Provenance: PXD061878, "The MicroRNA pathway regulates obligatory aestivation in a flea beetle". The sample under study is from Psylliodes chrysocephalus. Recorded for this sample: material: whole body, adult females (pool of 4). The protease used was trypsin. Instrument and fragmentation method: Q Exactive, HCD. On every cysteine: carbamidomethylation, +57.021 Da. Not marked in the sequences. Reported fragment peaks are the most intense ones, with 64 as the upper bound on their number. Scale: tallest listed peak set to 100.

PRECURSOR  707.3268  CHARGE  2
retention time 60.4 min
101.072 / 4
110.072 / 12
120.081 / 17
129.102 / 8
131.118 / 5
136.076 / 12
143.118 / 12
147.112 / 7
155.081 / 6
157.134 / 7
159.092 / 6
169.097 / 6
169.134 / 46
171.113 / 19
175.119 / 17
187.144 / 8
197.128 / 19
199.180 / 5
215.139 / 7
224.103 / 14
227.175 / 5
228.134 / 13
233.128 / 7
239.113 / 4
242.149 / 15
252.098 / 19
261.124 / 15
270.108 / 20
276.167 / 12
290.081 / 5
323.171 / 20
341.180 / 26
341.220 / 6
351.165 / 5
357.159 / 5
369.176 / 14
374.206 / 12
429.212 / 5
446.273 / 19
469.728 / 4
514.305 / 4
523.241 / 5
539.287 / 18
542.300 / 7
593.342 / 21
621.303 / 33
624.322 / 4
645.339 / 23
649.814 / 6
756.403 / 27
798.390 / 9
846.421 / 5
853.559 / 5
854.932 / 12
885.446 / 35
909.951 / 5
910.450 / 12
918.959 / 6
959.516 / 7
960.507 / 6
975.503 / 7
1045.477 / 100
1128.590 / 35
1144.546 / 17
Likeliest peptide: N[+0.9840]GPVCEYFGITR 99%
Monoisotopic mass: 1412.6395 Da
Mass error: -0.3 ppm
Intensity explained: 61%
Bond coverage: 10 of 11
Protein: Sulfhydryl oxidase (PSYICH_LOCUS12, A0A9P0CI35)
Protein positions: 110-121
Species: Psylliodes chrysocephalus
Measured neutral mass: 1412.639 Da
Explained peaks:
y8+	1045.477
int(PV-CO)	169.134
y7+	885.446
y10++	621.303
y6+	756.403
a4+	341.180
y5+	593.342
b3+	270.108
b3-H2O+	252.098
y4+	446.273
int(PV)	197.128
int(GI)	171.113
y1+	175.119
y9+	1144.546
immonium F	120.081
b4+	369.176
int(GI-CO)	143.118
y2+	276.167
immonium Y	136.076
int(IT-CO)	187.144
int(IT)	215.139
int(GP)	155.081
y11++	649.814
int(PVC)	357.159
int(CE)	290.081
b4-H2O+	351.165
y8++	523.241